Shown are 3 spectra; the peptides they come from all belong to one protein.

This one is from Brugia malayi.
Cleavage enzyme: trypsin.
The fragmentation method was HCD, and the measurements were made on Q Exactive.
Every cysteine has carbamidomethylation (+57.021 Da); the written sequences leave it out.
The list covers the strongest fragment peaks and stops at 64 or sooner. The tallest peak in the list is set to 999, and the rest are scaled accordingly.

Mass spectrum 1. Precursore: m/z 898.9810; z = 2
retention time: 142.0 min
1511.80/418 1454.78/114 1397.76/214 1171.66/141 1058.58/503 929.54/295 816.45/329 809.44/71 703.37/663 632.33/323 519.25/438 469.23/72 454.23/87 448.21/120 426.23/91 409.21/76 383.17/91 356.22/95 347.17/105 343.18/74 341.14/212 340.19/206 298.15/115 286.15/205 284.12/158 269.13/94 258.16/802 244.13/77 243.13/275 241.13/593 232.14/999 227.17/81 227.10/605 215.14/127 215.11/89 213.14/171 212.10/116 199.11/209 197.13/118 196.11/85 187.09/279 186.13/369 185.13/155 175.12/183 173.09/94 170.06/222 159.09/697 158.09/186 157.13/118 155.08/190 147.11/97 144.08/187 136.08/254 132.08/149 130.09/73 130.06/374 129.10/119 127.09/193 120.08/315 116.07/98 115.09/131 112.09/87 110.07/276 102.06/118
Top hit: WVGGPEIELIAIATDGR, very high, 99%
Assignments: y2 = 232.14, a2 = 258.16, W immonium = 159.09, y7 = 703.37, int(PE) = 227.10, y10 = 1058.58, y5 = 519.25, y15 = 1511.80, y8 = 816.45, y6 = 632.33, y9 = 929.54, int(EI) = 243.13, y13 = 1397.76, int(GGPE) = 341.14, int(PE-CO) = 199.11, int(PEI) = 340.19, b2 = 286.15, int(GP-CO) = 127.09, int(GP) = 155.08, y1-NH3 = 158.09, y1 = 175.12, int(GPE) = 284.12, int(IA) = 185.13, y11 = 1171.66, int(EI-CO) = 215.14, y4 = 448.21, int(IA-CO) = 157.13, E immonium = 102.06, int(GGP) = 212.10, y14 = 1454.78, y3 = 347.17, int(IEL) = 356.22, int(AT) = 173.09, y2-NH3 = 215.11, R-NH3 immonium = 112.09, int(LI) = 227.17, b3 = 343.18, int(PEIE) = 469.23

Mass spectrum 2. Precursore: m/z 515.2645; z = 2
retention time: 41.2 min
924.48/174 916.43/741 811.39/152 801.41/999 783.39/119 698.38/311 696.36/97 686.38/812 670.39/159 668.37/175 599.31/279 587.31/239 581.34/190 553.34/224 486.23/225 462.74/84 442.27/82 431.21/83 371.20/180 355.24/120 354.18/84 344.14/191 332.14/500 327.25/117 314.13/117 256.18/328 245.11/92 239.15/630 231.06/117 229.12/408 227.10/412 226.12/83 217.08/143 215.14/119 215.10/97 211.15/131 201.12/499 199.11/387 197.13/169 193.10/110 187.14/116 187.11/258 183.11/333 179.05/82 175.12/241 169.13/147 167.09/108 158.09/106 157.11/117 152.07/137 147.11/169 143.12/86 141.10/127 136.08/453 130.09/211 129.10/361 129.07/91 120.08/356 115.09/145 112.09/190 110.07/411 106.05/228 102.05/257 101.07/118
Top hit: IDDVRVPES, very high, 99%
Assignments: y7 = 801.41, y6 = 686.38, y8 = 916.43, y3 = 332.14, a2 = 201.12, int(PE) = 227.10, b2 = 229.12, int(PE-CO) = 199.11, int(VR) = 256.18, b6 = 698.38, b5 = 599.31, int(DV-CO) = 187.11, E immonium = 102.05, y5 = 587.31, y1 = 106.05, int(DDVR) = 486.23, b3 = 344.14, R-NH3 immonium = 112.09, int(DVR) = 371.20, y6-H2O = 668.37, b8 = 924.48, int(VP) = 197.13, a6 = 670.39, int(VP-CO) = 169.13, y2-H2O = 217.08, int(VRV) = 355.24, y7-H2O = 783.39, y3-H2O = 314.13, int(DD) = 231.06, int(DV) = 215.10, b8 2+ = 462.74, y4 = 431.21

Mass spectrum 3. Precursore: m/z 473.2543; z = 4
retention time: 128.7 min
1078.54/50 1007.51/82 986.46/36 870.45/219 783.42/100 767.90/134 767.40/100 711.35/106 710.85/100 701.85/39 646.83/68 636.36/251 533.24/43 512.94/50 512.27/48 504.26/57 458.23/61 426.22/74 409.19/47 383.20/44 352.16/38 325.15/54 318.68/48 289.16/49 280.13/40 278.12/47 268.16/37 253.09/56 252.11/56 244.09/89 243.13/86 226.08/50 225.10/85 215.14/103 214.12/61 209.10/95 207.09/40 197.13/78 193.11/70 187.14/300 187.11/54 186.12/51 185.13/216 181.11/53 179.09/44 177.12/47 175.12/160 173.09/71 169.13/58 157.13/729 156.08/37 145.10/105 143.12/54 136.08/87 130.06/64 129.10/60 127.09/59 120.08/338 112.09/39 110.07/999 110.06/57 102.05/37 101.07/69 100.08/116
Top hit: ALATLENVAHSFPIHNR, very high, 99%
Assignments: H immonium = 110.07, a2 = 157.13, F immonium = 120.08, int(TL-CO) = 187.14, y5 = 636.36, y7 = 870.45, b2 = 185.13, y1 = 175.12, y13 2+ M+1 = 767.90, y12 2+ M+1 = 711.35, int(AT-CO) = 145.10, int(TL) = 215.14, y6 = 783.42, y12 2+ = 710.85, y13 2+ = 767.40, int(AH) = 209.10, int(EN) = 244.09, int(LE) = 243.13, int(HS) = 225.10, y8 = 1007.51, int(TL-H2O) = 197.13, y3 = 426.22, int(AT) = 173.09, int(NV) = 214.12, y8 2+ = 504.26, int(HN) = 252.11, int(AH-CO) = 181.11, int(NV-CO) = 186.12, y9 = 1078.54, int(EN-H2O) = 226.08, y2 = 289.16, y5 2+ = 318.68, y3-NH3 = 409.19, int(HS-H2O) = 207.09, y12-H2O 2+ = 701.85, R-NH3 immonium = 112.09, E immonium = 102.05

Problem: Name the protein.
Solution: T-complex protein 1 subunit epsilon (Bma-cct-5, A0A4E9F855).

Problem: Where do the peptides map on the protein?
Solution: ALATLENVAHSFPIHNR (147-163), WVGGPEIELIAIATDGR (325-341), IDDVRVPES (531-539).

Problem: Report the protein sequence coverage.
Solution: A total of 43 of 539 residues (8%).